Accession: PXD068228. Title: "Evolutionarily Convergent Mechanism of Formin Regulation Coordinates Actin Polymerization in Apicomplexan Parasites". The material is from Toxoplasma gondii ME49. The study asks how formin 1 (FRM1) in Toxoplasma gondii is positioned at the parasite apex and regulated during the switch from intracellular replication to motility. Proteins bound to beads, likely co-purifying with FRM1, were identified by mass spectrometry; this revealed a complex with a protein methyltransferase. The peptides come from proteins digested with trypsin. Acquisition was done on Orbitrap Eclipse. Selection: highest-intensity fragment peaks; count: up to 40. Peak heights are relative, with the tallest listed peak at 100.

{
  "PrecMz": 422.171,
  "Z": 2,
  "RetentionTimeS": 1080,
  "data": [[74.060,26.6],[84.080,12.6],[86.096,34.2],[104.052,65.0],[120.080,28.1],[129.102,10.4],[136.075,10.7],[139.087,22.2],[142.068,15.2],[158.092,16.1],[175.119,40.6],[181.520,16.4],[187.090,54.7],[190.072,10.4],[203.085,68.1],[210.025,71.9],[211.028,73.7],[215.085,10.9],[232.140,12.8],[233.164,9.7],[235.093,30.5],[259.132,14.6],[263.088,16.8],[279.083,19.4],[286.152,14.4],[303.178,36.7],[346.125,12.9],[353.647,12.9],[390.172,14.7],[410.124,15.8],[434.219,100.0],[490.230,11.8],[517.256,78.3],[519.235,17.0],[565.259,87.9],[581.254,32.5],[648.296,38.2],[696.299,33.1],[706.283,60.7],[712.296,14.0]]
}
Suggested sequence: M(ox)MMMAGR (confidence 65%); alternatively MM(ox)MMAGR (confidence 25%); alternatively MMM(ox)MAGR (confidence 10%)
The fragments leave the site open.
Protein: ADP/ATP translocase (TGME49_249900, A0A125YLS6)
Protein's organism: Toxoplasma gondii
Observed mass: 842.327 Da
Matched peaks for the leading candidate: y1 +R (175.119); y2 +G (232.140); y3 +A (303.178); y4 +M (434.219); y5 +M (565.259); y6 +M (696.299); b2 +M(ox)M (279.083); b3 +M (410.124); y1-NH3 (158.092); y3-NH3 (286.152); b2-CH4SO (215.085); b3-CH4SO (346.125); prec-CH4SO++ (390.172); immonium M (104.052)